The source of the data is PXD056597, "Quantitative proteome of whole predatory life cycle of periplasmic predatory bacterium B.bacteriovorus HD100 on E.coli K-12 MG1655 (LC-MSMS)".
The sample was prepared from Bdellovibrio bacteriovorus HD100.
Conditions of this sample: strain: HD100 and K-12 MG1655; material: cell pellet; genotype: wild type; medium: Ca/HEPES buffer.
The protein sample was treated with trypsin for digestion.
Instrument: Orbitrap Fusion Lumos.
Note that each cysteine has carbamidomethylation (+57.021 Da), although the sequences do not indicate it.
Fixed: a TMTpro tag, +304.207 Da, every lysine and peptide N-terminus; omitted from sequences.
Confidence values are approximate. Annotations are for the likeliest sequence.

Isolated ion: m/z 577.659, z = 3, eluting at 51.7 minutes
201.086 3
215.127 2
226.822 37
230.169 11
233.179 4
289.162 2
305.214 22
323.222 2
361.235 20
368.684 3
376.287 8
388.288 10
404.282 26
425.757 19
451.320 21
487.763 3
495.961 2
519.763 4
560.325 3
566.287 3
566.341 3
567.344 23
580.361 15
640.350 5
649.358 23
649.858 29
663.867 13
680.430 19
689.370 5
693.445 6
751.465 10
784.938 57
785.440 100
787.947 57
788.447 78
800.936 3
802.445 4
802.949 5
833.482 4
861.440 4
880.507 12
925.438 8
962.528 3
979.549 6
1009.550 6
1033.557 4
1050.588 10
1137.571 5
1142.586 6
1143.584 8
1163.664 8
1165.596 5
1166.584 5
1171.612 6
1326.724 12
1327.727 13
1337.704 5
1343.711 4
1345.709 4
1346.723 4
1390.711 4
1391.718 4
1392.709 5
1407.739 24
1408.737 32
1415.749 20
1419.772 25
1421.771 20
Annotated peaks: 451.320 -> y1 +K, 580.361 -> y2 +E, 693.445 -> y3 +I, 640.350 -> y9^2+, 566.287 -> b2 +M(ox)N, 925.438 -> b6, 861.440 -> b6-64, 305.214 -> intact tag
Possible sequences:
- M(ox)NTSGNLIEK (high, 90%)
Elemental formula: C61[13C]14H129N15[15N]4O24S
Matched intensity: 9%
Backbone bonds with an ion: 6 of 9
Protein's organism: Bdellovibrio bacteriovorus
Stretches of unproven order: T3-N6